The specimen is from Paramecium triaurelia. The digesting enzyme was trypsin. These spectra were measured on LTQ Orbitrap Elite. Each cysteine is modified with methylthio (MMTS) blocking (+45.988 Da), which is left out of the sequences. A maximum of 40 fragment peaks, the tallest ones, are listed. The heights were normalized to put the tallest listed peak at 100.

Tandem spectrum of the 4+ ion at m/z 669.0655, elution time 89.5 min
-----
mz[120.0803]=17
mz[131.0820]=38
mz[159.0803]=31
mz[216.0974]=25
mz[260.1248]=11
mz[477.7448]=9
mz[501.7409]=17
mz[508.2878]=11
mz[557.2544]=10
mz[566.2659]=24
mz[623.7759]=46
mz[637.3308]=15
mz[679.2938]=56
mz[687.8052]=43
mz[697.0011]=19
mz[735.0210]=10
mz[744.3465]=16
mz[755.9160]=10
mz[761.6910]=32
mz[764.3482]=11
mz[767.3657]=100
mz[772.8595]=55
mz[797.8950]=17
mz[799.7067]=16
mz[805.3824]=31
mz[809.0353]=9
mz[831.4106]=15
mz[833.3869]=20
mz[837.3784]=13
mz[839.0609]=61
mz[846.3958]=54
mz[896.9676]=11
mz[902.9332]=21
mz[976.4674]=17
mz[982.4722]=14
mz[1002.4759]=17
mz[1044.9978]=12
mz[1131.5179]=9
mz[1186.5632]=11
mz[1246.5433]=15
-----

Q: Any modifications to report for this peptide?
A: Negative.

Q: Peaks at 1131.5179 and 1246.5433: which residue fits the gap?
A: The residue matching the gap of 115.0254 is aspartate (D), residue mass 115.0269.

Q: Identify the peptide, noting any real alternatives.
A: SATNPNHFLFGLQDEGNGHEFSVR, 0.99

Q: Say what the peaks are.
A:
Imm-F: 120.0803
a2+: 131.0820
internal TN: 216.0974
b3+: 260.1248
y9++: 501.7409
y4+: 508.2878
y10-H2O++: 557.2544
y10++: 566.2659
y11++: 623.7759
y5+: 637.3308
y12-NH3++: 679.2938
y12++: 687.8052
y18+++: 697.0011
y19+++: 735.0210
y13++: 744.3465
y14-NH3++: 764.3482
y20+++: 767.3657
y14++: 772.8595
y21+++: 805.3824
y7+: 831.4106
y22+++: 839.0609
y15++: 846.3958
y16++: 902.9332
y17++: 976.4674
b9+: 982.4722
y9+: 1002.4759
y18++: 1044.9978
y10+: 1131.5179
b11+: 1186.5632
y11+: 1246.5433

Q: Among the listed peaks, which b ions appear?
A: b3, b9 and b11.